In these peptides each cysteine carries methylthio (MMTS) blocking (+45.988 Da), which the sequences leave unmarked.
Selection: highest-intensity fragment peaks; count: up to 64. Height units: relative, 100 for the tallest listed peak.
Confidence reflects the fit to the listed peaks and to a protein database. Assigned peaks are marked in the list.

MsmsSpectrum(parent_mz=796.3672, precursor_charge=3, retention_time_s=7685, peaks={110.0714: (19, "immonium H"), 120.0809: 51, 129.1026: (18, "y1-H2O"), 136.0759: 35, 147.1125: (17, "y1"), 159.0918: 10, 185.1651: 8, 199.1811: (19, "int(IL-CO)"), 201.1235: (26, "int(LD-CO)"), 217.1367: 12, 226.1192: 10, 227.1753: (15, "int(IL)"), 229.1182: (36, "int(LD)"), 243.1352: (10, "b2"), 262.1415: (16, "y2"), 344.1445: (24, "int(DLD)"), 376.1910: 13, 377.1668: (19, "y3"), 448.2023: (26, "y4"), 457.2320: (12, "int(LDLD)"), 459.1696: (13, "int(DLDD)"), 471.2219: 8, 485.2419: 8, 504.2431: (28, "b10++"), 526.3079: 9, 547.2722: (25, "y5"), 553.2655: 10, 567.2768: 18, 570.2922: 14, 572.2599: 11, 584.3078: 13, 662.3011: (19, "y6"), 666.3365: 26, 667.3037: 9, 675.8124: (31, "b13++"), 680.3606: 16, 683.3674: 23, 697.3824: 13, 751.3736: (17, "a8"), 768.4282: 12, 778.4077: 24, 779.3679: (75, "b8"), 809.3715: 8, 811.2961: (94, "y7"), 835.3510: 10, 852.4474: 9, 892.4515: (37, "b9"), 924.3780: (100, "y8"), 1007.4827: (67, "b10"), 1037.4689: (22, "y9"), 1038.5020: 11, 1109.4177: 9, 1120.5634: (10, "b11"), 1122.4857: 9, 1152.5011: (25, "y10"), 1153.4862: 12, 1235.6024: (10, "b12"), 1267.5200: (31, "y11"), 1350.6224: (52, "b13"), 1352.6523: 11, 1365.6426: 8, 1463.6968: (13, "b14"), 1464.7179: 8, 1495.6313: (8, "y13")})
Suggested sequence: LEHGDGGILDLDDILCDVADDK
Match confidence: confident
Could also be: none found
Modified residues: only the fixed ones; Molecular formula: C99H159N25O39S2; Calculated mass: 2386.0668 Da; Intensity explained: 68%; Backbone bonds with an ion: 15 of 21; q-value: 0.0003; Protein's organism: Rattus norvegicus; Order not fixed by the main ion series: L1-E2, H3-I8

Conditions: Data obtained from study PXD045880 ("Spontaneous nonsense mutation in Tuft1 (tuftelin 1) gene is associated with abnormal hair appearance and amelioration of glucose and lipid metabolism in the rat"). Derived from Rattus norvegicus. Sample details: strain: BXH6 recombinant inbred; material: liver; genotype: wild type. The sample was digested using trypsin. Spectra were recorded on Orbitrap Exploris 480 using HCD fragmentation.